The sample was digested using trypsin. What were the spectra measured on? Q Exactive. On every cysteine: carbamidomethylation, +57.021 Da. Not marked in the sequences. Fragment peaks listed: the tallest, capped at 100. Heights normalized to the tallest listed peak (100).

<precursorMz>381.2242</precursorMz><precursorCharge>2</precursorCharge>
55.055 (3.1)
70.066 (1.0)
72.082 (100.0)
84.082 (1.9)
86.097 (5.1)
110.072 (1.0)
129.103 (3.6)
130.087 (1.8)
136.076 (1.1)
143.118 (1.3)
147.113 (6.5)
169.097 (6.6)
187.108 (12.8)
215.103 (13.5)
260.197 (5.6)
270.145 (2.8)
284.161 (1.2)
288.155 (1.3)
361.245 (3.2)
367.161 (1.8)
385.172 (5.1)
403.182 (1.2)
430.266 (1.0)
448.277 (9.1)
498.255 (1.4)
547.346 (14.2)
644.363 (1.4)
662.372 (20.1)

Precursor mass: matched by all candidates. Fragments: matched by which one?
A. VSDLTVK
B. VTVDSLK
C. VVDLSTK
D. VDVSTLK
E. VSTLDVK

D - VDVSTLK.

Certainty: 0.98
Fragment matches: immonium V 72.08 | immonium K-17 84.08 | immonium L/I 86.10 | y1-18 129.10 | y1-17 130.09 | y1 147.11 | a2 187.11 | b2 215.10 | y2 260.20 | int VST-18 270.15 | int VST 288.16 | y3 361.25 | int DVST 403.18 | y4-18 430.27 | y4 448.28 | y5 547.35 | y6-18 644.36 | y6 662.37